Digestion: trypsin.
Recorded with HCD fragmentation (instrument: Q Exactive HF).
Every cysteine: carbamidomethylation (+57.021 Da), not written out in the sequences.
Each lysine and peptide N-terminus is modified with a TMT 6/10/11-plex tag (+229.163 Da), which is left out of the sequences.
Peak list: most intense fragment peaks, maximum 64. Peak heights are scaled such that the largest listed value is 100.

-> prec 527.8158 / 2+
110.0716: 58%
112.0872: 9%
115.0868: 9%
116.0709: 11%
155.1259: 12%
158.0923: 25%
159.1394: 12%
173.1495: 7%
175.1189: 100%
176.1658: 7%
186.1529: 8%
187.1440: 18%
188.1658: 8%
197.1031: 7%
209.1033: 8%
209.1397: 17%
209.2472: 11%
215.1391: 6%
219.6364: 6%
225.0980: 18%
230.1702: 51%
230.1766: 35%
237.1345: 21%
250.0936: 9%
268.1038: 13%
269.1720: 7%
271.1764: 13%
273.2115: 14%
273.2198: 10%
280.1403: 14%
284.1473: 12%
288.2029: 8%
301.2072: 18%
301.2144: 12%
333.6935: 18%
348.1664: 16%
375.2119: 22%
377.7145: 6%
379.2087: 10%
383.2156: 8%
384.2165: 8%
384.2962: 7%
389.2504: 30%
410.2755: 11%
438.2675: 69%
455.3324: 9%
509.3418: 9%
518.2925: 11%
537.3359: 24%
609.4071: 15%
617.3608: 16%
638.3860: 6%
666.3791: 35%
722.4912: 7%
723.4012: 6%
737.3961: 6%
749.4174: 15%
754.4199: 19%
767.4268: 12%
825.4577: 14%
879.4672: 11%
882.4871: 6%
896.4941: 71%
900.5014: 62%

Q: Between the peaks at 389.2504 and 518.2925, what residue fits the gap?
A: A gap of 129.0421 fits glutamate (E), residue mass 129.0426.

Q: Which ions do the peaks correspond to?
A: y1 = 175.1189 | y2 = 288.2029 | y3 = 389.2504 | y4 = 518.2925 | y5 = 617.3608 | y6 = 754.4199 | y6(2+) = 377.7145 | b1 = 301.2072 | b2 = 438.2675 | b3 = 537.3359 | b4 = 666.3791 | b4(2+) = 333.6935 | b5 = 767.4268 | b5(2+) = 384.2165 | y1-NH3 = 158.0923 | y2-NH3 = 271.1764 | y6-NH3 = 737.3961 | b5-H2O = 749.4174 | b5-H2O(2+) = 375.2119 | a1 = 273.2115 | a2 = 410.2755 | a3 = 509.3418 | a4 = 638.3860 | int(TL-CO) = 187.1440 | int(HV-CO) = 209.1397 | int(TL) = 215.1391 | int(HV) = 237.1345 | H immonium = 110.0716 | R-NH3 immonium = 112.0872 | intact tag = 230.1702

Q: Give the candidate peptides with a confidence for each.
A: AHVETLR - 99%

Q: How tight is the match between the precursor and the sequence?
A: Referenced to the computed m/z of 527.8140, the error is +3.5 ppm.